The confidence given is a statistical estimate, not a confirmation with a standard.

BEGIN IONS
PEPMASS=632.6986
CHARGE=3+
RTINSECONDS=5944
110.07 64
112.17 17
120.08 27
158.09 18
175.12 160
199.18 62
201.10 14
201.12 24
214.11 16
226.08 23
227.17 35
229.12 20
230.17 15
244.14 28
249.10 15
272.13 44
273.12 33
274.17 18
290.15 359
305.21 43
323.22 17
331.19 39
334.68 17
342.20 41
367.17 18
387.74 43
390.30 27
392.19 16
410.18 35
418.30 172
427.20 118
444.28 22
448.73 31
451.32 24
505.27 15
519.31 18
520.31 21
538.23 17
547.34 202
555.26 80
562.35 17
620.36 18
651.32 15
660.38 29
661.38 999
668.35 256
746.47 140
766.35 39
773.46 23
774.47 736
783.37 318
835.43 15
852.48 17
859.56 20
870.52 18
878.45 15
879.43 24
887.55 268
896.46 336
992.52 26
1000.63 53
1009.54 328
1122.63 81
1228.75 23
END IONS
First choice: (tmtpro)-LENLLLLDLQHN(deam)R (firm)
Modified residues: a TMTpro tag on the N-terminus and deamidation on N12
Molecular formula: C78[13C]7H143N21[15N]2O25
Calculated monoisotopic mass: 1895.0801 Da
Matched intensity: 92%
Taxon: Homo sapiens
Peak labels: immonium H 110.07, y1-NH3 158.09, y1 175.12, internal LL-CO 199.18, internal LD-CO 201.12, y3 2+ 214.11, internal LL 227.17, internal LD 229.12, y2-H2O 272.13, y2-NH3 273.12, y2 290.15, whole tag 305.21, y5 2+ 334.68, internal LLD 342.20, a1 390.30, y6 2+ 392.19, y3-NH3 410.18, b1 418.30, y3 427.20, y7 2+ 448.73, y8 2+ 505.27, y4-NH3 538.23, b2 547.34, y4 555.26, y5-NH3 651.32, b3 661.38, y5 668.35, a4 746.47, y6-NH3 766.35, b4 774.47, y6 783.37, b12-H2O 2+ 852.48, a5 859.56, b5-NH3 870.52, y7-H2O 878.45, y7-NH3 879.43, b5 887.55, y7 896.46, y8-NH3 992.52, b6 1000.63, y8 1009.54, y9 1122.63, b8 1228.75

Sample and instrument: Sample origin: Homo sapiens. Protein cleavage by trypsin. Fragment spectra were generated by HCD and measured on Orbitrap Exploris 480.